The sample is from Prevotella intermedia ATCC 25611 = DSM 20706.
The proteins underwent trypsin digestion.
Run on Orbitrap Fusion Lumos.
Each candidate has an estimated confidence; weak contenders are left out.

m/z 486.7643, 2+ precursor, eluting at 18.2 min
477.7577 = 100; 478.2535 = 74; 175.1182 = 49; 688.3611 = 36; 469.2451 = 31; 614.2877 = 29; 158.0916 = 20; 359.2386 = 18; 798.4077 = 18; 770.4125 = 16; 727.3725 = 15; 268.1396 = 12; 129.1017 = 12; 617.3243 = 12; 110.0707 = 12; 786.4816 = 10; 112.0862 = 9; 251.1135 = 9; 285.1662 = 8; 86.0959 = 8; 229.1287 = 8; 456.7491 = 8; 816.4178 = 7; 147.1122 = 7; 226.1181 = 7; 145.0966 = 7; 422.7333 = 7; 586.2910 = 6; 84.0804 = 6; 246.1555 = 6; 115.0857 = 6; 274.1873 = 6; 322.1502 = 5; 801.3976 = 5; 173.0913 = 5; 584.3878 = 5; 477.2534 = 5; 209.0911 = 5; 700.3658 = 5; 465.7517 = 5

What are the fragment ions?
175.1182 = y1, 246.1555 = y2, 359.2386 = y3, 617.3243 = y5, 688.3611 = y6, 422.7333 = y7²⁺, 285.1662 = b2, 614.2877 = b5, 727.3725 = b6, 798.4077 = b7, 158.0916 = y1-NH3, 229.1287 = y2-NH3, 268.1396 = b2-NH3, 586.2910 = a5, 770.4125 = a7, 477.7577 = p-H2O²⁺, 478.2535 = p-NH3²⁺, 86.0959 = imm(L/I), 112.0862 = imm(R-NH3)

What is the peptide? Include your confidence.
1. QRAEELAR - near certain